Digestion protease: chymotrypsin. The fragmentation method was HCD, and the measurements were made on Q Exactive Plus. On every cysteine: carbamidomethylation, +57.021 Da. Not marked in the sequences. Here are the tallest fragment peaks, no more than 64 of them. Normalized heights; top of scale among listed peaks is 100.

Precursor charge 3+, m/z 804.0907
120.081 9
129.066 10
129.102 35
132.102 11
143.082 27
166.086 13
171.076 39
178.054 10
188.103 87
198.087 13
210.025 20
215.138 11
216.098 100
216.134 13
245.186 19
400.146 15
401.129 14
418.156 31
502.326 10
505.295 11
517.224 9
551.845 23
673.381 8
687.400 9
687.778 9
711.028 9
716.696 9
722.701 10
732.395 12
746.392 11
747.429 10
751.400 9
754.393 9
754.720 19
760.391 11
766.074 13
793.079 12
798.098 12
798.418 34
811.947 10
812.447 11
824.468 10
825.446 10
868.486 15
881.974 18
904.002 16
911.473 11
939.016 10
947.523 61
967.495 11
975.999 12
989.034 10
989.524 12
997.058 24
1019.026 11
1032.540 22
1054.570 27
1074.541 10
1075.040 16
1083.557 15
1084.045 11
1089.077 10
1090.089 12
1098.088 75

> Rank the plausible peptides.
NTSDVSAIEKNKEGLHNAKEIL
Est. probability: 0.99

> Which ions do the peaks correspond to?
mz,ion
132.102,y1
188.103,a2
198.087,b2-18
216.098,b2
245.186,y2
400.146,b4-18
401.129,b4-17
418.156,b4
502.326,y4
517.224,b5
687.400,y6
732.395,y20^3
747.429,y13^2
766.074,y21^3
798.418,parent-17^3
811.947,y14^2
812.447,y14^2 M+1
824.468,y7
868.486,y15^2
904.002,y16^2
939.016,y17-17^2
947.523,y17^2
997.058,y18^2
1019.026,b19^2
1054.570,y19^2
1074.541,b20-18^2
1075.040,b20-18^2 M+1
1089.077,y20-18^2
1098.088,y20^2